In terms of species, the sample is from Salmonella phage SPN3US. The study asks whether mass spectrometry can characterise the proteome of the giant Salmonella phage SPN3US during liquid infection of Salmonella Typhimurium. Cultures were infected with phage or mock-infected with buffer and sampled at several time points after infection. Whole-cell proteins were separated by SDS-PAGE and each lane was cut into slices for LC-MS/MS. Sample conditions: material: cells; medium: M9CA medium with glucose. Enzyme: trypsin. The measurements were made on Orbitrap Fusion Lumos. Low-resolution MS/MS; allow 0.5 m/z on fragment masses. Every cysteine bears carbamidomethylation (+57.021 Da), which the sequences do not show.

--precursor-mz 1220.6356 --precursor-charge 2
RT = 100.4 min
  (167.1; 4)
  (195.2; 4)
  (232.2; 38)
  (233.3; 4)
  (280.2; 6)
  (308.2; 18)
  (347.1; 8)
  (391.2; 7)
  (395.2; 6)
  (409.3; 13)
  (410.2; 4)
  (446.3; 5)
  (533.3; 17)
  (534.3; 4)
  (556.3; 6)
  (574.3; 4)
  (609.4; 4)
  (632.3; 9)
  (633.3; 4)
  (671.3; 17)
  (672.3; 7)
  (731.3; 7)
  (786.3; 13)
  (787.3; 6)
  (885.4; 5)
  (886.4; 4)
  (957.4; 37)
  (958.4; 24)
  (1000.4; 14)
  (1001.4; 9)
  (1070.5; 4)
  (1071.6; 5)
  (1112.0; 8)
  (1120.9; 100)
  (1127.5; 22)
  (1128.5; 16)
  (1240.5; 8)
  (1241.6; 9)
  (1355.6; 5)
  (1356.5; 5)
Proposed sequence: ISPPLTFDDVDIGLPEVVSVDGR
Match confidence: secure, 99%
Calculated monoisotopic mass: 2439.2533 Da
Precursor error: +1.4 ppm
Protein match: Virion structural protein (SPN3US_0138, G5DEN1)
Position in protein: 19-41
Observed mass: 2439.257 Da
Order not fixed by the main ion series: I1-S2, L5-T6, F7-V10, P15-E16, G22-R23
Peak identities:
  (167.1; 4) [?]
  (195.2; 4) [?]
  (232.2; 38) [y2]
  (233.3; 4) [?]
  (280.2; 6) [b3-18]
  (308.2; 18) [?]
  (347.1; 8) [y3]
  (391.2; 7) [?]
  (395.2; 6) [b4]
  (409.3; 13) [?]
  (410.2; 4) [?]
  (446.3; 5) [y4]
  (533.3; 17) [y5]
  (534.3; 4) [y5+i]
  (556.3; 6) [?]
  (574.3; 4) [?]
  (609.4; 4) [b6]
  (632.3; 9) [y6]
  (633.3; 4) [y6+i]
  (671.3; 17) [?]
  (672.3; 7) [?]
  (731.3; 7) [y7]
  (786.3; 13) [?]
  (787.3; 6) [?]
  (885.4; 5) [?]
  (886.4; 4) [?]
  (957.4; 37) [y9]
  (958.4; 24) [?]
  (1000.4; 14) [?]
  (1001.4; 9) [?]
  (1070.5; 4) [y10]
  (1071.6; 5) [?]
  (1112.0; 8) [?]
  (1120.9; 100) [y21(2+)]
  (1127.5; 22) [y11]
  (1128.5; 16) [y11+i]
  (1240.5; 8) [y12]
  (1241.6; 9) [?]
  (1355.6; 5) [y13]
  (1356.5; 5) [?]